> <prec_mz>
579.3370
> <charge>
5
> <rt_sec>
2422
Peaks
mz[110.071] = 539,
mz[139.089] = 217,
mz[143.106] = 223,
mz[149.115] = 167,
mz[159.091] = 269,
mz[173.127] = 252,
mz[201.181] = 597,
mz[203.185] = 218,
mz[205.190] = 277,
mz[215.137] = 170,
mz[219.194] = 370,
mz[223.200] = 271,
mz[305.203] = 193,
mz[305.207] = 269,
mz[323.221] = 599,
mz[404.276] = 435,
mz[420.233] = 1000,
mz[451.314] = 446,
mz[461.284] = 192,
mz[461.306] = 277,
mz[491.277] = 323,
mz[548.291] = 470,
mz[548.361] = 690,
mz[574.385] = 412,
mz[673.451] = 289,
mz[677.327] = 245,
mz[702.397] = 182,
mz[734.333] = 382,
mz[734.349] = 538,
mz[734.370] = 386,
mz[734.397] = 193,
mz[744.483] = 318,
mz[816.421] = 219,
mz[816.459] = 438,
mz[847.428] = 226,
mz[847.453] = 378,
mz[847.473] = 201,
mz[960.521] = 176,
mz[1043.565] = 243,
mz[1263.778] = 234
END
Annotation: 451.314: y1+ +K(+304.21) | 548.361: y2+ +P | 1263.778: y6+ | 420.233: b1+ +(+304.21)-D | 491.277: b2+ +A | 548.291: b3+ +G | 677.327: b4+ +E | 734.370: b5+ +G | 847.453: b6+ +L | 960.521: b7+ +L | 1043.565: b8-H2O+ | 305.207: intact tag
Ranking: {"(+304.21)-DAGEGLLTVQILDPEGK(+304.21)PK(+304.21)": "confident, 99%"}
Mods: an iTRAQ 8-plex tag on the N-terminus, an iTRAQ 8-plex tag on K17 and an iTRAQ 8-plex tag on K19; Elemental formula: C108[13C]21H218N31[15N]3O39; Calculated mass: 2891.6736 Da; Mass error: -8.6 ppm; Matched intensity: 36%; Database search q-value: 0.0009; Neutral mass: 2891.649 Da; Stretches of unproven order: T8-D13, P14-K17

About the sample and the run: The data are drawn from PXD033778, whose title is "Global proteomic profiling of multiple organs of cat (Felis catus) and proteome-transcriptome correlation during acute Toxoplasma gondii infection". The analysed material came from Felis catus. Recorded for this sample: time: 7 days post-infection. The protein sample was treated with trypsin for digestion. Tandem mass spectra were obtained on TripleTOF 5600.